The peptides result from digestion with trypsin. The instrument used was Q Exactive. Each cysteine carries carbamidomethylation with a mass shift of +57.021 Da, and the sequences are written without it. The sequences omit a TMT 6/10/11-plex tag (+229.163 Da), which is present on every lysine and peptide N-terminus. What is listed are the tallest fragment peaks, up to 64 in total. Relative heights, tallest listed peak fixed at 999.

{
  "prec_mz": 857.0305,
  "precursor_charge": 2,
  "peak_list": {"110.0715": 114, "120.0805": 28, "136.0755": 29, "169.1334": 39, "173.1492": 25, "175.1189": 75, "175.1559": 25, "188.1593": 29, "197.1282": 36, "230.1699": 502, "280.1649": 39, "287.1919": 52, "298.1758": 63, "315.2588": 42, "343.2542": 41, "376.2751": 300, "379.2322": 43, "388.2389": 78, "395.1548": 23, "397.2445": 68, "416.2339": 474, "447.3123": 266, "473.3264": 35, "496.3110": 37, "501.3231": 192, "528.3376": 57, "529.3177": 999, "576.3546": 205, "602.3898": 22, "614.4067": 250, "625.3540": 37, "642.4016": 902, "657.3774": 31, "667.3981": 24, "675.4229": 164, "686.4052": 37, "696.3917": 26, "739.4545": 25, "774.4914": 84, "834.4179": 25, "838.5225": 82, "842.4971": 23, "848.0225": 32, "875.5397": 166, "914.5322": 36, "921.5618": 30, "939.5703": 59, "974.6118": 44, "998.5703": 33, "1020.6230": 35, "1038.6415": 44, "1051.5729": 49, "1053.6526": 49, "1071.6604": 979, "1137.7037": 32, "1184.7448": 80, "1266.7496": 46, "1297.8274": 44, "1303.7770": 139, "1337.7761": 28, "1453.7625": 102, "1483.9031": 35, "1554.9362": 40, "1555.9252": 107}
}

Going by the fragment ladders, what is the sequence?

With m/z 857.0305 and charge 2+, the precursor has a neutral mass of 1712.046 Da.

y ions, from the C-terminus, starting at water plus a proton (19.018):
y1 376.2751: +357.2573 = K(+229.16)
y2 447.3123: +71.0372 = A
y3 576.3546: +129.0423 = E
y4 675.4229: +99.0683 = V
y5 774.4914: +99.0685 = V
y6 875.5397: +101.0483 = T
y7 974.6118: +99.0721 = V
y8 1071.6604: +97.0486 = P
y9 1184.7448: +113.0844 = L/I
y10 1297.8274: +113.0826 = L/I
The last y ion falls 415.23 short of MH+, which corresponds to a gap consistent with W, or A + D, or E + G, after taking off the terminal +229.16

b-ion ladder, read starting at the N-terminus, from a single proton (1.007):
b1 287.1919: +286.1846 = G with the terminal +229.16
b2 416.2339: +129.0420 = E
b3 529.3177: +113.0838 = L/I
b4 642.4016: +113.0839 = L/I
b5 739.4545: +97.0529 = P
b6 838.5225: +99.0680 = V
b7 939.5703: +101.0478 = T
b8 1038.6415: +99.0712 = V
b9 1137.7037: +99.0622 = V
b10 1266.7496: +129.0459 = E
b11 1337.7761: +71.0265 = A
Gap between the last b ion and the whole peptide (MH+, less water): 357.27 = K(+229.16)

The peptide that matches is GELIPVTVVEAK, with a calculated mass of 1712.049 Da. The mass differences alone cannot distinguish L from I.

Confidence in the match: 0.99
Explained peaks: 169.1334 PV-CO internal | 197.1282 PV internal | 230.1699 whole tag | 280.1649 PVT-H2O internal | 287.1919 b(1) | 298.1758 PVT internal | 376.2751 y(1) | 388.2389 a(2) | 397.2445 PVTV internal | 416.2339 b(2) | 447.3123 y(2) | 496.3110 PVTVV internal | 501.3231 a(3) | 529.3177 b(3) | 576.3546 y(3) | 614.4067 a(4) | 625.3540 PVTVVE internal | 642.4016 b(4) | 675.4229 y(4) | 739.4545 b(5) | 774.4914 y(5) | 838.5225 b(6) | 848.0225 parent-H2O 2+ | 875.5397 y(6) | 921.5618 b(7)-H2O | 939.5703 b(7) | 974.6118 y(7) | 1020.6230 b(8)-H2O | 1038.6415 b(8) | 1053.6526 y(8)-H2O | 1071.6604 y(8) | 1137.7037 b(9) | 1184.7448 y(9) | 1266.7496 b(10) | 1297.8274 y(10) | 1337.7761 b(11)